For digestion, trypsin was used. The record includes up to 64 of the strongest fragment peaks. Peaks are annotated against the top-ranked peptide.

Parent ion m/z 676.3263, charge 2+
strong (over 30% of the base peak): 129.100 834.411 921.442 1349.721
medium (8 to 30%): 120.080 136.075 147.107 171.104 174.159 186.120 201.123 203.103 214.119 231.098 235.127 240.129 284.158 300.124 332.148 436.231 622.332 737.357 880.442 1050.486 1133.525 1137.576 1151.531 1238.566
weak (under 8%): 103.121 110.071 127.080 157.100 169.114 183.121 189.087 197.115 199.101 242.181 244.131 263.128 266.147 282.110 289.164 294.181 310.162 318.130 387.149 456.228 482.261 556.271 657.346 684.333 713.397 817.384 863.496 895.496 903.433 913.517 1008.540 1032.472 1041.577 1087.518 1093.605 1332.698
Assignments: y7 at 834.411; y8 at 921.442; y5 at 622.332; y9 at 1050.486; y10 at 1151.531; internal-TE-CO at 203.103; imm F at 120.080; internal-TE at 231.098; y10-H2O at 1133.525; y3 at 436.231; y11 at 1238.566; y6 at 737.357; b3-H2O at 284.158; b2 at 201.123; internal-STE at 318.130; y9-H2O at 1032.472; y7-NH3 at 817.384; internal-ST at 189.087; y8-H2O at 903.433; internal-SPDS at 387.149; y2 at 289.164
Matches:
* LSTESPDSVFNR, 0.99
Elemental formula: C57H90N16O22
Share of listed intensity explained: 46%
Bond coverage: 9 of 11
Order not fixed by the main ion series: S8-V9, N11-R12